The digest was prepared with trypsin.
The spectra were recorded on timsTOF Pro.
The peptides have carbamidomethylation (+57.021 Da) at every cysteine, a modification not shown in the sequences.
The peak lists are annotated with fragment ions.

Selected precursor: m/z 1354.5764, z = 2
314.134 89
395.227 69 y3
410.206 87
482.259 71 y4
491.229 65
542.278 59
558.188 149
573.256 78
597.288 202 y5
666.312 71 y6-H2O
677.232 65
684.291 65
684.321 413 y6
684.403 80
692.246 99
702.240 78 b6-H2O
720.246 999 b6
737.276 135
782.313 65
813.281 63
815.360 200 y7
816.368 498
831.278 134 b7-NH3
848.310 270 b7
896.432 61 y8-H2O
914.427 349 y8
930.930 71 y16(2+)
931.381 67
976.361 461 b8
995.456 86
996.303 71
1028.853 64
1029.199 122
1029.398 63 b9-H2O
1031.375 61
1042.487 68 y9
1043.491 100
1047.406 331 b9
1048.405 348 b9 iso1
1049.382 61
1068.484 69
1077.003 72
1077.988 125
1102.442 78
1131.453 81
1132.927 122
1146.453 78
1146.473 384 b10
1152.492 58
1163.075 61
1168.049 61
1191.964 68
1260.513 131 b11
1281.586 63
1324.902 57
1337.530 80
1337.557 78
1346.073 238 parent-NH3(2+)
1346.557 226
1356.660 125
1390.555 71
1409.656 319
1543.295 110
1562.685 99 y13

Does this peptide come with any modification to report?
Yes (cyclisation to pyroglutamate on the N-terminus).

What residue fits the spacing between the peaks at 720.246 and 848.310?
Peak-to-peak difference 128.064; matches glutamine (Q), residue mass 128.059.

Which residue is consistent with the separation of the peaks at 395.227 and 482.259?
The residue matching the gap of 87.032 is serine (S), residue mass 87.032.

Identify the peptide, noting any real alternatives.
[-17.0265]-QSEDNYQQAVNENYQVMSDSTFK
Conf.: 0.99

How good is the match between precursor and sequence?
The mass error is +1.4 ppm, as the calculated m/z is 1354.5745.